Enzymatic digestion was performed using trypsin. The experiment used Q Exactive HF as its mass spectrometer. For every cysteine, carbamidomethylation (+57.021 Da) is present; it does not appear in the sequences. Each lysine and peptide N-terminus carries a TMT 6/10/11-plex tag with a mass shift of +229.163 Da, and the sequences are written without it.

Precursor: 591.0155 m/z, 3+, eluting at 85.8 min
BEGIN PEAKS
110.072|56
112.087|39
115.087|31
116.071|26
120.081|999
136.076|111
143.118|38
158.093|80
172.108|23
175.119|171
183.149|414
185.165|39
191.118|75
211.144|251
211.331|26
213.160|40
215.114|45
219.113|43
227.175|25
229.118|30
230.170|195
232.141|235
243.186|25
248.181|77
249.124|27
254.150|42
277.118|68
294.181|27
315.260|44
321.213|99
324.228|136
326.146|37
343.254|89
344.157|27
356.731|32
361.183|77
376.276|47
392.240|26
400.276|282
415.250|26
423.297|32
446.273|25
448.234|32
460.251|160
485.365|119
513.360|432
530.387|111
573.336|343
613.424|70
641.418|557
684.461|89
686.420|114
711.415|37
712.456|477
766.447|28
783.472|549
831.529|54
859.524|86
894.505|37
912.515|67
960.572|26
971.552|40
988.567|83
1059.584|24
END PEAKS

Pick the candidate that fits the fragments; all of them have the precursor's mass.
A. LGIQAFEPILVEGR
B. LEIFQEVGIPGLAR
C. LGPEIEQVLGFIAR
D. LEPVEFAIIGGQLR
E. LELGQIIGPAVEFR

Pick A, LGIQAFEPILVEGR. Matched fragment ions of the b and y series: 17 for A, 2 for B, 4 for C, 2 for D and 2 for E.

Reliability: 0.99
Fragment assignments:
mz,ion
112.087,imm R-NH3
120.081,imm F
158.093,y1-NH3
175.119,y1
183.149,int. PI-CO
185.165,int. LV-CO
191.118,int. AF-CO
211.144,int. PI
213.160,int. LV
215.114,y2-NH3
219.113,int. AF
227.175,int. IL
229.118,int. VE
230.170,whole tag
232.141,y2
249.124,int. FE-CO
277.118,int. FE
315.260,a1
324.228,int. PIL
343.254,b1
344.157,y3-NH3
361.183,y3
392.240,y7++
400.276,b2
423.297,int. PILV
460.251,y4
485.365,a3
513.360,b3
573.336,y5
613.424,a4
641.418,b4
684.461,a5
686.420,y6
712.456,b5
766.447,y7-NH3
783.472,y7
831.529,a6
859.524,b6
894.505,y8-H2O
912.515,y8
960.572,a7
988.567,b7
1059.584,y9